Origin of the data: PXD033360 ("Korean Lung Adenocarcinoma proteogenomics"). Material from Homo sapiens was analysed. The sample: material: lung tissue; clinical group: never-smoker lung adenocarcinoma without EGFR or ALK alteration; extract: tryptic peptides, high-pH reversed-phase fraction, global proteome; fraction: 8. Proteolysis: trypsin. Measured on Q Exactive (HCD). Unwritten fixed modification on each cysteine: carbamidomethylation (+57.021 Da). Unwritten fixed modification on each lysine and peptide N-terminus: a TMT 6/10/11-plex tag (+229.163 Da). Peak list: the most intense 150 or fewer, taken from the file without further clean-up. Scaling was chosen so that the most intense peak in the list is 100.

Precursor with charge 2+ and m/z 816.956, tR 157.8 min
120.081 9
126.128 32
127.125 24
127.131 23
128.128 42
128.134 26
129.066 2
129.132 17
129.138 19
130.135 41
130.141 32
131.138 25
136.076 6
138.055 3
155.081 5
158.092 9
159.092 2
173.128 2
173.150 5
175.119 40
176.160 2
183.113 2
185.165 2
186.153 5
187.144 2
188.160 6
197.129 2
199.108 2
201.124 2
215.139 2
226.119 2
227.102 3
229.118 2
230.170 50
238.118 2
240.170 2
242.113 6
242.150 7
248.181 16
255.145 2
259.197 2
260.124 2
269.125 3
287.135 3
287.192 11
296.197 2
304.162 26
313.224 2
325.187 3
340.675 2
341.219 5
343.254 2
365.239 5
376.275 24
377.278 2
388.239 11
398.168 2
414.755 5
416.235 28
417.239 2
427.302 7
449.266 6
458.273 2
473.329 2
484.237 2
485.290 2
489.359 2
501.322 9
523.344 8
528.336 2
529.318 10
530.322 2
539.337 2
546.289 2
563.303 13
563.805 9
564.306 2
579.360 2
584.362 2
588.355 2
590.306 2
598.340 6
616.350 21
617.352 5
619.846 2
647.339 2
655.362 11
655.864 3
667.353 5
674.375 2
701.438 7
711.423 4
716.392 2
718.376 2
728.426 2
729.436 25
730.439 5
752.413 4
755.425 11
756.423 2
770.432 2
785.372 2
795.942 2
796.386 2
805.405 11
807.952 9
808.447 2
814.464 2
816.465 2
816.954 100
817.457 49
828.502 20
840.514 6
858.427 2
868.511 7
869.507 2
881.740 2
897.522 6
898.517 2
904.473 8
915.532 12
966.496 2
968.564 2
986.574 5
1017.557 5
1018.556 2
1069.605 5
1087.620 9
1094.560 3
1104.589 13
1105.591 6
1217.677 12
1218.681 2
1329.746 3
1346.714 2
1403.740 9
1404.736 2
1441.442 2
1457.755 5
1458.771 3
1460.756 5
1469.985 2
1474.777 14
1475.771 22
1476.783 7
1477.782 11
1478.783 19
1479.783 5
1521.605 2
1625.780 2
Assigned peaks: y1 +R 175.119, y2 +E 304.162, y4 +LE 546.289, y5 +T 647.339, y6 +A 718.376, y7 +S 805.405, y8 +V 904.473, y9 +L 1017.557, y10 +S 1104.589, y11 +L 1217.677, y12 +E 1346.714, b1 +G 287.192, b2 +E 416.235, b3 +L 529.318, b4 +S 616.350, b5 +L 729.436, b6 +V 828.502, b7 +S 915.532, b8 +A 986.574, b9 +T 1087.620, b11 +LE 1329.746, y1-NH3 158.092, y2-NH3 287.135, b4-H2O 598.340, b5-H2O 711.423, b7-H2O 897.522, b8-H2O 968.564, b9-H2O 1069.605, a1 259.197, a2 388.239, a3 501.322, a4 588.355, a5 701.438, parent-H2O^2 807.952, parent^2 816.954, int LS-CO 173.128, int LS-H2O 183.113, int TL-CO 187.144, int TL-H2O 197.129, int LS 201.124, int TL 215.139, int SAT-H2O 242.113, int SAT 260.124, whole tag 230.170, tag reporter 126.128, tag reporter 127.125, tag reporter 127.131, tag reporter 128.128, tag reporter 128.134, tag reporter 129.132, tag reporter 129.138, tag reporter 130.135, tag reporter 130.141, tag reporter 131.138, b2 isotope 417.239, b3 isotope 530.322, b4 isotope 617.352, b5 isotope 730.439, parent-H2O^2 isotope 808.447, parent^2 isotope 817.457, y9 isotope 1018.556, y10 isotope 1105.591, y11 isotope 1218.681
Best hit: GELSLVSATLEER 99%
Mods: only the fixed ones
Formula: C67[13C]4H122N17[15N]O25
Backbone bonds with an ion: 11 of 12
From protein: Biliverdin reductase A (BLVRA, P53004)
Location: 181-193
Measured neutral mass: 1631.897 Da
Specificity: one end was not made by the enzyme
Residues the ladder does not order: L10-E11